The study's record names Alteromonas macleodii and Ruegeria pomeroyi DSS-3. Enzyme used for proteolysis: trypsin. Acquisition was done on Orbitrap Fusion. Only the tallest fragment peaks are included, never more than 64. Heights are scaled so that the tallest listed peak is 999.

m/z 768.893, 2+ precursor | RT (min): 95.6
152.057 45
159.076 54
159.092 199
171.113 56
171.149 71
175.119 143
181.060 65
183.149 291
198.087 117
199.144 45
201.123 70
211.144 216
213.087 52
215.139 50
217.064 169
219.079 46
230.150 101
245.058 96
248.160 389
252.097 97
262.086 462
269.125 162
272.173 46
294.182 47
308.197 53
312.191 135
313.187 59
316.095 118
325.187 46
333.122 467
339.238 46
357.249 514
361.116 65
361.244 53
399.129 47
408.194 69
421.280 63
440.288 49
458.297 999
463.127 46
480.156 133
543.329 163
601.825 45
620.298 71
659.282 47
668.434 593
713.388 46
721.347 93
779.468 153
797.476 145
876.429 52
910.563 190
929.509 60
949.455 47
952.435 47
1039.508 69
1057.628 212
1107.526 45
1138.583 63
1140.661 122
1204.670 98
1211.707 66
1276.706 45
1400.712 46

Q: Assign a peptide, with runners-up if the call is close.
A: M[Oxidation]NAM[Oxidation]FLEPLPITK, probability 0.99

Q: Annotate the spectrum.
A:
y2: 248.160
y3: 361.244
y4: 458.297
y6: 668.434
y7: 797.476
y8: 910.563
y9: 1057.628
y10: 1204.670
b2: 262.086
b3: 333.122
b4: 480.156
y2-H2O: 230.150
y4-H2O: 440.288
y7-H2O: 779.468
y10-CH4SO: 1140.661
y11-CH4SO: 1211.707
b2-CH4SO: 198.087
b2-NH3: 245.058
b3-CH4SO: 269.125
b3-NH3: 316.095
b4-NH3: 463.127
int PL-CO: 183.149
int PL: 211.144
int IT: 215.139
int AM[Oxidation]: 219.079
int PIT-H2O: 294.182
int PLP: 308.197
int PIT: 312.191
int M[Oxidation]FL: 408.194
int PLPI: 421.280

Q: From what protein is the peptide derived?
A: D-xylose-binding periplasmic protein (xylF, Q5LV41, Ruegeria pomeroyi), residues 301 to 313.